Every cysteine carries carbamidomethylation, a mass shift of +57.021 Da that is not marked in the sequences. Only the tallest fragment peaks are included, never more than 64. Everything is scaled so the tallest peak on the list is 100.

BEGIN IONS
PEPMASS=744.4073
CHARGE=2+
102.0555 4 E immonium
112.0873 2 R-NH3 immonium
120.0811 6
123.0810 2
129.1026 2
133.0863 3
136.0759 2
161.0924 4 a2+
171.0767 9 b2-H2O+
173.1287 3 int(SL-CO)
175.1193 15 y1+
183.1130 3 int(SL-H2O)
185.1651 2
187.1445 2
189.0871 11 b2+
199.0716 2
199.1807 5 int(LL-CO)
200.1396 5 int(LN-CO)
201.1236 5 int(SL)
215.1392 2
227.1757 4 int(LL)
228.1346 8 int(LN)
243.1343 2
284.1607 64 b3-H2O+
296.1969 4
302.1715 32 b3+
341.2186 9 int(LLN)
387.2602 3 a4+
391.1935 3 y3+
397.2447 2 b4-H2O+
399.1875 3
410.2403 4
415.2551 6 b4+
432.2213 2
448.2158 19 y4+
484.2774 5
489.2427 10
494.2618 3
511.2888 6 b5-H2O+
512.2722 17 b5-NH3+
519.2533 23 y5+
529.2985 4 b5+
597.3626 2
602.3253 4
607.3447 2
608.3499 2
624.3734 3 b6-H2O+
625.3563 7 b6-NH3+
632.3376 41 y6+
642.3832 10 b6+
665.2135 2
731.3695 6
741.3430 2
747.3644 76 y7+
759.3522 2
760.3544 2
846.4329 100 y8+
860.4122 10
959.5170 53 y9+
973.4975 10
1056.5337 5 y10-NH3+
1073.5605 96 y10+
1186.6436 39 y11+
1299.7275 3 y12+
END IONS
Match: TSLLNLVDLAGSER
Confidence: 0.99
Modifications: none; Formula: C63H110N18O23; Theoretical neutral mass: 1486.7991 Da; Backbone bonds with an ion: 11 of 13; Organism: Homo sapiens

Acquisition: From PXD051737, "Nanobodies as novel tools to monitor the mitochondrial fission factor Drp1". Organism(s): Homo sapiens. Sample details: strain: HEK293; material: cell lysate pull-down (bound fraction); extract: nanotrap immunoprecipitation. Enzyme used for proteolysis: trypsin. These spectra were measured on Q Exactive HF. Multiply charged fragments may be listed at their singly charged m/z, since the data were charge-deconvoluted.